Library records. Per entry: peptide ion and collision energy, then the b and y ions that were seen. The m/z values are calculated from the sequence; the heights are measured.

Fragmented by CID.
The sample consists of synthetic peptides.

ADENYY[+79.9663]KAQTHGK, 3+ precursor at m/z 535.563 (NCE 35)
187.071 -> I=16 "b2"
204.134 -> I=3 "y2"
285.653 -> I=1 "y5++"
316.114 -> I=6 "b3"
321.172 -> I=2 "y6++"
341.193 -> I=4 "y3"
385.219 -> I=4 "y7++"
430.157 -> I=5 "b4"
442.241 -> I=15 "y4"
506.734 -> I=58 "y8++"
518.195 -> I=20 "b8++"
570.299 -> I=7 "y5"
582.224 -> I=3 "b9++"
588.266 -> I=68 "y9++"
593.220 -> I=6 "b5"
641.337 -> I=6 "y6"
645.287 -> I=93 "y10++"
701.277 -> I=58 "b11++"
709.809 -> I=100 "y11++"
729.788 -> I=4 "b12++"
767.322 -> I=43 "y12++"
769.432 -> I=2 "y7"
836.250 -> I=2 "b6"
1012.461 -> I=1 "y8"

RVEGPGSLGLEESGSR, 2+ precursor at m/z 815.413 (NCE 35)
256.177 -> I=4 "b2"
319.172 -> I=1 "y3"
385.219 -> I=41 "b3"
406.204 -> I=46 "y4"
427.230 -> I=3 "b9++"
442.241 -> I=7 "b4"
474.243 -> I=1 "y9++"
483.772 -> I=3 "b10++"
517.759 -> I=13 "y10++"
535.247 -> I=41 "y5"
539.294 -> I=6 "b5"
546.270 -> I=6 "y11++"
548.293 -> I=3 "b11++"
594.796 -> I=6 "y12++"
596.315 -> I=18 "b6"
612.815 -> I=4 "b12++"
623.307 -> I=7 "y13++"
656.331 -> I=6 "b13++"
664.290 -> I=21 "y6"
683.347 -> I=35 "b7"
684.841 -> I=18 "b14++"
728.357 -> I=10 "b15++"
737.363 -> I=6 "y15++"
777.374 -> I=10 "y7"
796.431 -> I=18 "b8"
834.395 -> I=18 "y8"
853.453 -> I=10 "b9"
947.479 -> I=16 "y9"
966.537 -> I=22 "b10"
1034.511 -> I=7 "y10"
1091.533 -> I=9 "y11"
1095.579 -> I=56 "b11"
1188.585 -> I=13 "y12"
1224.622 -> I=49 "b12"
1245.607 -> I=100 "y13"
1311.654 -> I=9 "b13"
1368.675 -> I=6 "b14"
1374.650 -> I=9 "y14"
1455.707 -> I=37 "b15"
1473.718 -> I=31 "y15"

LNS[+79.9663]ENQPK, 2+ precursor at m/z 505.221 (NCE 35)
147.113 -> I=5 "y1"
228.134 -> I=39 "b2"
243.637 -> I=2 "y4++"
244.166 -> I=90 "y2"
308.158 -> I=3 "y5++"
372.224 -> I=21 "y3"
391.658 -> I=6 "y6++"
395.133 -> I=25 "b3"
448.679 -> I=44 "y7++"
486.267 -> I=100 "y4"
524.175 -> I=7 "b4"
615.310 -> I=46 "y5"
638.218 -> I=13 "b5"
766.277 -> I=33 "b6"
782.308 -> I=88 "y6"
863.329 -> I=8 "b7"
896.351 -> I=17 "y7"

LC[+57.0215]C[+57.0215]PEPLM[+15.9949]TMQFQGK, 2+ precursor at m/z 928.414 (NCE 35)
274.122 -> I=2 "b2"
332.193 -> I=2 "y3"
434.153 -> I=22 "b3"
479.261 -> I=7 "y4"
598.794 -> I=1 "y10++"
607.320 -> I=7 "y5"
660.248 -> I=16 "b5"
663.315 -> I=2 "y11++"
711.841 -> I=9 "y12++"
738.360 -> I=5 "y6"
757.301 -> I=1 "b6"
791.857 -> I=100 "y13++"
839.408 -> I=15 "y7"
870.385 -> I=9 "b7"
871.872 -> I=12 "y14++"
986.443 -> I=11 "y8"
1017.420 -> I=7 "b8"
1099.527 -> I=3 "y9"
1118.468 -> I=3 "b9"
1196.580 -> I=63 "y10"
1249.508 -> I=7 "b10"
1325.623 -> I=3 "y11"
1377.567 -> I=7 "b11"
1422.676 -> I=72 "y12"
1524.635 -> I=6 "b12"
1582.706 -> I=13 "y13"
1652.694 -> I=7 "b13"
1709.715 -> I=1 "b14"

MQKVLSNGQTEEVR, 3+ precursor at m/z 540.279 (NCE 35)
175.119 -> I=5 "y1"
260.106 -> I=20 "b2"
274.187 -> I=22 "y2"
300.681 -> I=2 "b5++"
317.164 -> I=12 "y5++"
381.193 -> I=8 "y6++"
388.201 -> I=5 "b3"
401.218 -> I=12 "b7++"
403.230 -> I=20 "y3"
409.704 -> I=2 "y7++"
429.729 -> I=5 "b8++"
466.725 -> I=8 "y8++"
487.270 -> I=12 "b4"
493.758 -> I=25 "b9++"
510.241 -> I=22 "y9++"
532.273 -> I=35 "y4"
566.783 -> I=10 "y10++"
600.354 -> I=35 "b5"
608.803 -> I=8 "b11++"
616.318 -> I=8 "y11++"
633.320 -> I=100 "y5"
673.324 -> I=12 "b12++"
680.365 -> I=90 "y12++"
687.386 -> I=10 "b6"
744.394 -> I=43 "y13++"
761.379 -> I=12 "y6"
801.429 -> I=12 "b7"
818.400 -> I=12 "y7"
858.450 -> I=8 "b8"
932.443 -> I=5 "y8"
986.509 -> I=5 "b9"

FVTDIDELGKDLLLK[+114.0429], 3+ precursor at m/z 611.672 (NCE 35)
247.144 -> I=7 "b2"
261.156 -> I=9 "y1"
374.240 -> I=7 "y2"
487.324 -> I=2 "y3"
629.356 -> I=1 "y10++"
673.846 -> I=1 "b12++"
685.898 -> I=3 "y11++"
730.388 -> I=2 "b13++"
743.412 -> I=5 "y12++"
786.930 -> I=2 "b14++"
793.935 -> I=100 "y13++"
843.530 -> I=4 "y6"
900.551 -> I=1 "y7"

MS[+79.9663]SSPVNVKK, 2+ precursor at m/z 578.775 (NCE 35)
275.208 -> I=15 "y2"
299.046 -> I=9 "b2"
342.724 -> I=5 "y6++"
374.276 -> I=12 "y3"
386.078 -> I=6 "b3"
429.756 -> I=36 "y8++"
473.110 -> I=9 "b4"
488.319 -> I=15 "y4"
505.722 -> I=43 "b9++"
513.255 -> I=33 "y9++"
570.163 -> I=100 "b5"
587.388 -> I=1 "y5"
669.231 -> I=4 "b6"
684.440 -> I=52 "y6"
771.472 -> I=16 "y7"
783.274 -> I=6 "b7"
858.504 -> I=19 "y8"
882.343 -> I=4 "b8"
1010.438 -> I=7 "b9"
1025.503 -> I=2 "y9"

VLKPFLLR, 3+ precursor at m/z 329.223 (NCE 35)
175.119 -> I=4 "y1"
201.147 -> I=5 "y3++"
213.160 -> I=10 "b2"
288.203 -> I=20 "y2"
293.192 -> I=5 "b5++"
323.208 -> I=11 "y5++"
349.734 -> I=6 "b6++"
387.255 -> I=100 "y6++"
401.287 -> I=8 "y3"
443.797 -> I=91 "y7++"
548.355 -> I=1 "y4"
585.376 -> I=2 "b5"
645.408 -> I=27 "y5"

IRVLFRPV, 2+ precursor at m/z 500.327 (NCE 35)
215.139 -> I=17 "y2"
270.192 -> I=13 "b2"
316.200 -> I=2 "y5++"
369.261 -> I=8 "b3"
371.240 -> I=10 "y3"
393.261 -> I=100 "b6++"
441.787 -> I=4 "b7++"
443.785 -> I=13 "y7++"
482.345 -> I=48 "b4"
518.309 -> I=12 "y4"
629.413 -> I=20 "b5"
631.393 -> I=29 "y5"
730.461 -> I=63 "y6"
785.514 -> I=5 "b6"